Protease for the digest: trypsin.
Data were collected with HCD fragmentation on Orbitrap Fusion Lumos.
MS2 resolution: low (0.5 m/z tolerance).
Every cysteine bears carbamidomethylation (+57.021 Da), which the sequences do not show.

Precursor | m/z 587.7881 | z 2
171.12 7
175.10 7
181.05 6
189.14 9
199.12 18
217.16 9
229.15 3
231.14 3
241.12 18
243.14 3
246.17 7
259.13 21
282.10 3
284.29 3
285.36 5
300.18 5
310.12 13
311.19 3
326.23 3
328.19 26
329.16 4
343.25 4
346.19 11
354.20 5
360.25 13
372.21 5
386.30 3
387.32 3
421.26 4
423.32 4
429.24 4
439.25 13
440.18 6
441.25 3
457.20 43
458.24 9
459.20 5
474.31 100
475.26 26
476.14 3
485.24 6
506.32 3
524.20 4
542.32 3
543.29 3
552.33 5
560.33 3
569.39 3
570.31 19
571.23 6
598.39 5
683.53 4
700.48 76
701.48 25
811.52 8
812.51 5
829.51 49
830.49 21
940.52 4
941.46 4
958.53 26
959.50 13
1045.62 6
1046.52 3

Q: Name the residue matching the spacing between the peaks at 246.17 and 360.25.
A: Observed difference: 114.08. Matching residue: asparagine (N). Residue mass: 114.04.

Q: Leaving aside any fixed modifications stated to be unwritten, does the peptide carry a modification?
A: Modifications to report: none.

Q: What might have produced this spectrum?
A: ESEELINNAR (prob. 0.99)

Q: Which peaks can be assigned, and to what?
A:
175.10 → y1
189.14 → a2
199.12 → b2-H2O
217.16 → b2
229.15 → y2-NH3
246.17 → y2
328.19 → b3-H2O
343.25 → y3-NH3
346.19 → b3
360.25 → y3
457.20 → b4-H2O
458.24 → b4-H2O+i
474.31 → y4
475.26 → b4
476.14 → b4+i
560.33 → a5
569.39 → y5-H2O
570.31 → b5-H2O or y5-NH3
700.48 → y6
811.52 → y7-H2O
829.51 → y7
830.49 → y7+i
940.52 → y8-H2O
958.53 → y8
959.50 → y8+i
1045.62 → y9
1046.52 → y9+i